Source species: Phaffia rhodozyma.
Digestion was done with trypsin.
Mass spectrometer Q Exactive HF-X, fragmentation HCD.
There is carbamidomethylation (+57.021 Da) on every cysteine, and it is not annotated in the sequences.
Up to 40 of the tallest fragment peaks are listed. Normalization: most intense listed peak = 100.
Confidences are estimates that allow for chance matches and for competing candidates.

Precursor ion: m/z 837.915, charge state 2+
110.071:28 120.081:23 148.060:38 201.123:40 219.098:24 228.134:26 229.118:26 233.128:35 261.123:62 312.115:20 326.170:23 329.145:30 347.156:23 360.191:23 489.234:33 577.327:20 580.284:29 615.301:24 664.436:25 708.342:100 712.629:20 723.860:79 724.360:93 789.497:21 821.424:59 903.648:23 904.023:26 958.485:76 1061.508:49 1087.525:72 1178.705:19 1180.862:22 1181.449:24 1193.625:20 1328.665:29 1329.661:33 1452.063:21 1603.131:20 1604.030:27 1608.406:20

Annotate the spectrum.
580.284 -> y(5); 708.342 -> y(7); 821.424 -> y(8); 958.485 -> y(9); 1087.525 -> y(10); 723.860 -> y(13)(2+); 229.118 -> b(2); 326.170 -> b(3); 489.234 -> b(4); 201.123 -> a(2); 233.128 -> int(PY-CO); 261.123 -> int(PY); 360.191 -> int(PYV); 110.071 -> H immonium; 724.360 -> y(13)(2+)+i

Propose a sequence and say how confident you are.
DLPYVEHIGAYGNAR (prob. 0.99)

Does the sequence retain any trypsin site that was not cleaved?
Count: 0.

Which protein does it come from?
Biotin-[acetyl-CoA-carboxylase] ligase (BPL1, A0A1C9U6A9), residues 64 to 78; number of other genes with the same peptide: 1.

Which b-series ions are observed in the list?
b2, b3 and b4.

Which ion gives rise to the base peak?
mz=708.342; ion=y(7); description=the last 7 residues (GAYGNAR), charge 1+